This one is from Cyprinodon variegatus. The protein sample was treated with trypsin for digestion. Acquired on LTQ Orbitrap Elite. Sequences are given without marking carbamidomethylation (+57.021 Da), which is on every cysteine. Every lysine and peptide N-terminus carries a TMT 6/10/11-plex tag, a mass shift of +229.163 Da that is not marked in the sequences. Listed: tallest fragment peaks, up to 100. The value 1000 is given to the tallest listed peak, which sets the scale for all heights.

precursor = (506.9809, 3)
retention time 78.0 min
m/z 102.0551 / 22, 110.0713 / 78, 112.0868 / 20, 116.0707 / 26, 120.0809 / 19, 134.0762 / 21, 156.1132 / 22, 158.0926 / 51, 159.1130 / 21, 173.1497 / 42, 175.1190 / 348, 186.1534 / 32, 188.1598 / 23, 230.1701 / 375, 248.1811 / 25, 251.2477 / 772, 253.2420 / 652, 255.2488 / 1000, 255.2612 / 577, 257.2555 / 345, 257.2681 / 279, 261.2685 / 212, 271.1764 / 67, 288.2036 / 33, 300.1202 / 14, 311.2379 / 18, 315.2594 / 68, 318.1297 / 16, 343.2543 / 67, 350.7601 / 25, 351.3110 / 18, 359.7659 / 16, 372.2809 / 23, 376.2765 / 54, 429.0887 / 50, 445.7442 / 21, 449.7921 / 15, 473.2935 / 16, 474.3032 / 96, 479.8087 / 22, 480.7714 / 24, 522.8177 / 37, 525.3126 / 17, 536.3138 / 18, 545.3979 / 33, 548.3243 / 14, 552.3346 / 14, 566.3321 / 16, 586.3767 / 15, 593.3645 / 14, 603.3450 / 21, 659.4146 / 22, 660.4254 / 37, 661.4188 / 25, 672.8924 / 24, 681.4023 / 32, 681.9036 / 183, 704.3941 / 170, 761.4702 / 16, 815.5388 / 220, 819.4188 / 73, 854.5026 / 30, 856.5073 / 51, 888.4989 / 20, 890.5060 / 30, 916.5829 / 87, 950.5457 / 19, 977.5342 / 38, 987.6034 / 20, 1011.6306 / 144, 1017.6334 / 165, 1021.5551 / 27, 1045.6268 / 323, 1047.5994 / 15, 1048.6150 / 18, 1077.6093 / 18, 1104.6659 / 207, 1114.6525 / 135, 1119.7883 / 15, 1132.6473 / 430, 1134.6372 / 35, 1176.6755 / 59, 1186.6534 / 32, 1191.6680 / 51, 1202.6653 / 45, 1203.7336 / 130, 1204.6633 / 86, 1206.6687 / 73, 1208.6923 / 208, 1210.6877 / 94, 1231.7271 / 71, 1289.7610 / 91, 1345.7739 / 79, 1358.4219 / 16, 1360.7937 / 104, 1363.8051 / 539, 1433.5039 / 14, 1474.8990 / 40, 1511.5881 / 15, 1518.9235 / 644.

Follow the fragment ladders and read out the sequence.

The precursor's neutral mass is 1517.921 Da, given m/z 506.9809 and charge 3+.

y ladder, read from the C-terminal end, beginning with water plus a proton (19.018):
y1 175.1190: +156.1012 = R
y2 288.2036: +113.0846 = L/I
y4 474.3032: +186.0996 = a gap that may be S + V (this step gives no order)
y5 603.3450: +129.0418 = E
y6 704.3941: +101.0491 = T
y7 819.4188: +115.0247 = D
y8 1176.6755: +357.2567 = K(+229.16)
From the final y ion to the full peptide (MH+): 342.25 = L/I with the terminal +229.16

Beginning at a proton (1.007), read the b ions from the N-terminus:
b1 343.2543: +342.2470 = L/I with the terminal +229.16
b3 815.5388: +472.2845 = a gap that may be D + K(+229.16) (this step gives no order)
b4 916.5829: +101.0441 = T
b5 1045.6268: +129.0439 = E
b7 1231.7271: +186.1003 = a gap that may be S + V (this step gives no order)
Going from the last b ion to the whole peptide (MH+ minus water): 269.19 = a gap that may be L/I + R (this step gives no order)

These singly charged ions give only part of the sequence: LKDTE[186.1003 Da]LR. L stands for leucine or isoleucine, which have the same mass.

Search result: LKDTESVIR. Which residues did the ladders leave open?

SV weighs 186.100, for the gap of 186.1003.
Total: 1517.918 Da calculated, 1517.921 Da from the precursor.

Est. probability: 99%
Fragment assignments: imm. E = 102.0551, imm. R-NH3 = 112.0868, y1-NH3 = 158.0926, y1 = 175.1190, tag ion = 230.1701, y2-NH3 = 271.1764, y2 = 288.2036, internal TES-H2O = 300.1202, a1 = 315.2594, internal TES = 318.1297, b1 = 343.2543, b2++ = 350.7601, b4-H2O++ = 449.7921, y4 = 474.3032, y5 = 603.3450, y6 = 704.3941, b3 = 815.5388, y7 = 819.4188, b4 = 916.5829, a5 = 1017.6334, b5 = 1045.6268, b6-H2O = 1114.6525, y8 = 1176.6755, a7 = 1203.7336, b7 = 1231.7271, parent = 1518.9235